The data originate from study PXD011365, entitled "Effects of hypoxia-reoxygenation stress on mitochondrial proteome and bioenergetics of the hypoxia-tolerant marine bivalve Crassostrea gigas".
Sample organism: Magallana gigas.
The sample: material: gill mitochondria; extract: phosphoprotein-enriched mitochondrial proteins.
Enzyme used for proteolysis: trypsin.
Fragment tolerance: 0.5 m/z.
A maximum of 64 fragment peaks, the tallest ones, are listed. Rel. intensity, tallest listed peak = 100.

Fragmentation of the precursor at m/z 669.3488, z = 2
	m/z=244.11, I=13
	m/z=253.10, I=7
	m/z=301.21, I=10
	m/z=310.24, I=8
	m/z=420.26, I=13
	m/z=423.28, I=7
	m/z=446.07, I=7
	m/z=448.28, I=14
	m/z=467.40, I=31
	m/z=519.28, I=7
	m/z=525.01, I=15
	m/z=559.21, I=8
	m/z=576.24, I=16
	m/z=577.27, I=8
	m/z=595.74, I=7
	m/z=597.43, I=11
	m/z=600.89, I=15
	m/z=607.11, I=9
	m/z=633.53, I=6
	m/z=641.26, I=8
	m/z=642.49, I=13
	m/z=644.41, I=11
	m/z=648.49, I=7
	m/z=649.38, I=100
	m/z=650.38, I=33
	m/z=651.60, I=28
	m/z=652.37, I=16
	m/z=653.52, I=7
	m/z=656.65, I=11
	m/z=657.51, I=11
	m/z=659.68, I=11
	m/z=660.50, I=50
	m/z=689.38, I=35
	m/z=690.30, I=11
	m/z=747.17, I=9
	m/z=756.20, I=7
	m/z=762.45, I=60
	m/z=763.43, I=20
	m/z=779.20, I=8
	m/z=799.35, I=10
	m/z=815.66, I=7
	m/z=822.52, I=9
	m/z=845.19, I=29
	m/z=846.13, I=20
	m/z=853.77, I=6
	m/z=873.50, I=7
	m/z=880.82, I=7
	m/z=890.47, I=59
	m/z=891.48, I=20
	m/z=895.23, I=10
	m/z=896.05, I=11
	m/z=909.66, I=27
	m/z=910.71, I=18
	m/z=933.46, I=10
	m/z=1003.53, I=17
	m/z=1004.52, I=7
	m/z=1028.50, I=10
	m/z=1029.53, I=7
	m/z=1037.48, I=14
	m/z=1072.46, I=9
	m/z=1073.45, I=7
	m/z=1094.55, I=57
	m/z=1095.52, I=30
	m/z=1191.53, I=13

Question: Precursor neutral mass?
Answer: The expression (m/z − 1.00728) × 2 evaluates to 1336.683 Da.

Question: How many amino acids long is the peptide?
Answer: Its length is 11 residues.

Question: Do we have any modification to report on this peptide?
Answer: No, there is none to report.

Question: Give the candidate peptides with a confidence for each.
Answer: GWGFQLPELYK
P(correct): 0.99
Not ruled out: none found

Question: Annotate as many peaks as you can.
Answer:
* 244.11 = b2
* 301.21 = b3
* 310.24 = y2
* 420.26 = a4
* 423.28 = y3
* 448.28 = b4
* 519.28 = y8^2+
* 559.21 = b5-NH3
* 576.24 = b5
* 649.38 = y5
* 650.38 = y5 iso1
* 660.50 = parent-H2O^2+
* 689.38 = b6
* 690.30 = b6 iso1
* 762.45 = y6
* 763.43 = y6 iso1
* 873.50 = y7-NH3
* 890.47 = y7
* 891.48 = y7 iso1
* 1028.50 = b9
* 1029.53 = b9 iso1
* 1037.48 = y8
* 1094.55 = y9
* 1095.52 = y9 iso1
* 1191.53 = b10

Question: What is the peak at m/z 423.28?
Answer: m/z 423.28 is identified as y3, representing the last 3 residues (LYK), charge 1+.

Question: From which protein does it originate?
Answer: Golgi resident protein GCP60 (A0A8W8HQQ9), residues 53 to 63 (shared; other genes: 1).

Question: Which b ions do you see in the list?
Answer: b2, b3, b4, b5, b6, b9 and b10.